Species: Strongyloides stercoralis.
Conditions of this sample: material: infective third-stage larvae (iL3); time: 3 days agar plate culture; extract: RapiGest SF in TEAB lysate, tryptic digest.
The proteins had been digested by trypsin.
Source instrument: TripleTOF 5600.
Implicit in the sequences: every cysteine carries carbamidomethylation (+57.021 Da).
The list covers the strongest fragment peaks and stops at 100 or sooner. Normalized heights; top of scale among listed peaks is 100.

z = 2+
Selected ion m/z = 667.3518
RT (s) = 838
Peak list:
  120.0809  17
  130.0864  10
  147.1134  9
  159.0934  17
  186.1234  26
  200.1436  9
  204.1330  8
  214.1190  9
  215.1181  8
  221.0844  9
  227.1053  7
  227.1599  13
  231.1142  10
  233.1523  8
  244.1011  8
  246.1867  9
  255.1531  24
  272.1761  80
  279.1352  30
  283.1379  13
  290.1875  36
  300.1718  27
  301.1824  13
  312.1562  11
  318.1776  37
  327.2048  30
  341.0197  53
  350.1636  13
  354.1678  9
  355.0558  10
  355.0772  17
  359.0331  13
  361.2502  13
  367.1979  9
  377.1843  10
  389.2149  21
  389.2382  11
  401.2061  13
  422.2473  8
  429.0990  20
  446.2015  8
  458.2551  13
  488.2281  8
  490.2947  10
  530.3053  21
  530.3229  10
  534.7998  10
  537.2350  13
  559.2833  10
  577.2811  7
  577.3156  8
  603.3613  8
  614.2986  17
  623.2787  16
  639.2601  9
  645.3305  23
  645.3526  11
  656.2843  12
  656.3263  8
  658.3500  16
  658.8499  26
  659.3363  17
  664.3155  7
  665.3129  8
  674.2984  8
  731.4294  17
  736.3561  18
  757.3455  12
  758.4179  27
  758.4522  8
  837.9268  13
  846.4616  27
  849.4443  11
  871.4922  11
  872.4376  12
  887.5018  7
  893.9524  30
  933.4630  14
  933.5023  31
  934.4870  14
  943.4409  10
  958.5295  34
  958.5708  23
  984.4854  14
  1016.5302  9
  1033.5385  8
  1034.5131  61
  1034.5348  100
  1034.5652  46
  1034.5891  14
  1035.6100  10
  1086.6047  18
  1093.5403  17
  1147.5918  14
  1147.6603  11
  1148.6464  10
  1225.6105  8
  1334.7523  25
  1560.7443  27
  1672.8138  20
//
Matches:
* WLTSDQLETIK | 99%
Modifications: none | Chemical formula: C60H96N14O20 | Theoretical neutral mass: 1332.6925 Da | Error: -2.6 ppm | Explained intensity: 23% | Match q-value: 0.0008 | Protein: Polyprotein allergen nematode domain-containing protein (A0A913HU74) | Species: Strongyloides stercoralis | Order not fixed by the main ion series: W1-L2, T9-I10
Fragment assignments: 130.0864 y1-NH3+; 147.1134 y1+; 159.0934 W immonium; 272.1761 a2+; 300.1718 b2+; 361.2502 y3+; 490.2947 y4+; 603.3613 y5+; 658.3500 parent-H2O++; 658.8499 parent-NH3++; 731.4294 y6+; 846.4616 y7+; 933.5023 y8+; 1016.5302 y9-H2O+; 1034.5348 y9+
Another precursor seems to contribute: FTQSLIDGLQGR (2+), giving 377.1843 b3+; 530.3053 y5+; 645.3305 y6+; 758.4179 y7+; 958.5295 y9+